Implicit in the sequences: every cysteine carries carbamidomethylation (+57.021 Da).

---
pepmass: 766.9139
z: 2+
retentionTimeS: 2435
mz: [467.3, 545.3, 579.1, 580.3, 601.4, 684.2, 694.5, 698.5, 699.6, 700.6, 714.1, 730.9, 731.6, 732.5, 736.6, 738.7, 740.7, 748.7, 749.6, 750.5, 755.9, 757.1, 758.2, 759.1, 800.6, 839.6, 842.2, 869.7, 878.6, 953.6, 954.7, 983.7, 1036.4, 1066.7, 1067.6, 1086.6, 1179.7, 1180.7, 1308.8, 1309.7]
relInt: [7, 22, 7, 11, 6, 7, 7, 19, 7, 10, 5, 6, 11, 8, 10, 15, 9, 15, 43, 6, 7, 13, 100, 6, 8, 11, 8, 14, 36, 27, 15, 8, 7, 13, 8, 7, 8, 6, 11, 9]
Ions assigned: 601.4 [y(5)]; 738.7 [y(6)]; 839.6 [y(7)]; 953.6 [y(8)]; 1066.7 [y(9)]; 1179.7 [y(10)]; 1308.8 [y(11)]; 698.5 [y(12) 2+]; 467.3 [b(4)]; 580.3 [b(5)]; 694.5 [b(6)]; 758.2 [prec-H2O 2+]; 954.7 [y(8) isotope]; 1067.6 [y(9) isotope]; 1180.7 [y(10) isotope]; 1309.7 [y(11) isotope]
Assignment: HSELINTHAELLR, probability 0.99
Molecular formula: C66H109N21O21
Intensity explained: 49%
Cleavages seen: 8 of 12
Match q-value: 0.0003
Organism: Mus musculus
Neutral mass: 1531.813 Da

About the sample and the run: Sample source (organism): Mus musculus. The sample: run type: fraction series; material: brain; extract: whole proteome, in-gel tryptic digest; fraction: 4. Digestion: trypsin. Note that the data were acquired on LTQ Orbitrap with CID fragmentation. Expect fragment mass errors of up to 0.5 m/z.